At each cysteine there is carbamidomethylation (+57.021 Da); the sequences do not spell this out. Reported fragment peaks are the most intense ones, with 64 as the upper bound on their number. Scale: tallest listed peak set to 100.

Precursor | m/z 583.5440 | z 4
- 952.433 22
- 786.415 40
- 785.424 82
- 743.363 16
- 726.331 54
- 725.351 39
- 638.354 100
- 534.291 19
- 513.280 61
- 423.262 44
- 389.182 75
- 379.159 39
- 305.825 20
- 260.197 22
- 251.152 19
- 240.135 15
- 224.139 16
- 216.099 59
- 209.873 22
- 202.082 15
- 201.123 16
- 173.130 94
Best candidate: QLKEEDPEKYSAQFSQYIK
Confidence: highly likely, 90%
Close rivals: none close
Modifications: none | Theoretical neutral mass: 2330.1430 Da | Error: +1.7 ppm | Protein match: Ribosomal protein L5, putative (BN1205_011140, B9PV52) | Taxon: Toxoplasma gondii | Measured neutral mass: 2330.147 Da
Fragment ions: {"y2 +IK": 260.197, "y3 +Y": 423.262, "y5 +SQ": 638.354, "y6 +F": 785.424, "b6": 743.363, "y4-NH3": 534.291, "b2-H2O": 224.139, "b6-H2O": 725.351, "b6-NH3": 726.331, "b8-NH3": 952.433, "int SQ": 216.099}

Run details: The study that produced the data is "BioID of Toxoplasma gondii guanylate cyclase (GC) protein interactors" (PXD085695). Taxon: Toxoplasma gondii RH. Conditions of this sample: strain: RH; material: tachyzoites (purified from human foreskin fibroblasts); treatment: biotin 160 µM; time: 18 h; medium: D10 medium on human foreskin fibroblasts; extract: streptavidin pull-down of biotinylated proteins, on-bead trypsin digest. Proteins were proteolysed with trypsin. Data acquired on Q Exactive.